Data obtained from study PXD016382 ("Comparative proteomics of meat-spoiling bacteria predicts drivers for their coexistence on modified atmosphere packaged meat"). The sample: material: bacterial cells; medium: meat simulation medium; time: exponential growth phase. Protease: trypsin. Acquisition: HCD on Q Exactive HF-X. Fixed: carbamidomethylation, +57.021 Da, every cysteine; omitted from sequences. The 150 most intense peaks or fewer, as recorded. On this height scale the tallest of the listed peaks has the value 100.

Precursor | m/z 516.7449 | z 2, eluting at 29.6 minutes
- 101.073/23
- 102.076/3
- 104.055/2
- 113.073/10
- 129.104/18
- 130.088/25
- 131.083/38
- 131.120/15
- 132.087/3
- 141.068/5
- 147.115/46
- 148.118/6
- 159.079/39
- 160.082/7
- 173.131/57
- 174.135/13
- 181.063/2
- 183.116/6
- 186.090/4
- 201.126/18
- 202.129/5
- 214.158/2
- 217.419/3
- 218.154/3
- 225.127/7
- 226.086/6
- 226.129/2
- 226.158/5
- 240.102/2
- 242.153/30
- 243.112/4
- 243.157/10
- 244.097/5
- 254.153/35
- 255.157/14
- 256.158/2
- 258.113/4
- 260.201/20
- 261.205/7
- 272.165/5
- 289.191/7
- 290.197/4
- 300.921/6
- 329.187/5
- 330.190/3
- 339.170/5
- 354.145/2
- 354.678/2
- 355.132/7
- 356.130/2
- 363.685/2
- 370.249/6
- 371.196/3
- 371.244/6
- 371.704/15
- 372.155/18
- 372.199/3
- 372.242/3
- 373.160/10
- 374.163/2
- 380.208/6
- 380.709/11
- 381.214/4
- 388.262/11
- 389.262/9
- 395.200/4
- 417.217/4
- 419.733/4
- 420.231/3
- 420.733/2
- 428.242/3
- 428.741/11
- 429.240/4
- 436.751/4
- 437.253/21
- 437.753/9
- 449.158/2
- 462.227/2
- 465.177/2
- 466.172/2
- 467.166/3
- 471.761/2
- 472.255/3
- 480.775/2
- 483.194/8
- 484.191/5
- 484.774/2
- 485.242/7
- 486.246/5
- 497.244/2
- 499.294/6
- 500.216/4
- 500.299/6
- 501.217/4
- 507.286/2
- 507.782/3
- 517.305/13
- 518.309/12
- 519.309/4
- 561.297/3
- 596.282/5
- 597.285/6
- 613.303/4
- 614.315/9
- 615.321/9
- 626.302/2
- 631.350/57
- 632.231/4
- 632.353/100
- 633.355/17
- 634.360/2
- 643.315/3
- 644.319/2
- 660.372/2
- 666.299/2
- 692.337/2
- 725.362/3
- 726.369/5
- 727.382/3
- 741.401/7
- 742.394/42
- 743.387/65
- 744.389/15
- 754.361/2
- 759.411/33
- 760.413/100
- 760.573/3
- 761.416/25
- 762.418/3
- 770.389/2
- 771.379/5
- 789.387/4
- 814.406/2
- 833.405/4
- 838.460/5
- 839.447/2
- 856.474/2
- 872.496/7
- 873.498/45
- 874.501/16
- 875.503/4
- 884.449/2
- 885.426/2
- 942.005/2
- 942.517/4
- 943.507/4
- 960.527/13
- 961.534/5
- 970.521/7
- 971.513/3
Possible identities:
- ENPMVDEAK - 90%
Formula: C42H69N11O17S; Theoretical neutral mass: 1031.4594 Da; Precursor error: +15.4 ppm; Share of listed intensity explained: 11%; Backbone bonds with an ion: 6 of 8
Fragment assignments: y1 (147.12) | y1-17 (130.09) | y2-17 (201.13) | y1-18 (129.10) | y1 13C (148.12) | b2-18 (226.09) | y7-18 (771.38) | y3-18 (329.19) | b2 (244.10) | y2-17 13C (202.13) | y7^2 (395.20) | y7 (789.39) | y2 (218.15) | y5 (561.30) | y4 (462.23) | y6 (692.34) | M immonium (104.06) | y8-18 (885.43)
Probably mixed in: ASLQNEQIK, charge 2, m/z 515.79; its peaks: b2 (159.08) | y2 (260.20) | b3 (272.17) | y3 (388.26) | y4 (517.31) | y5 (631.35) | b6 (643.32) | y6 (759.41) | y7 (872.50)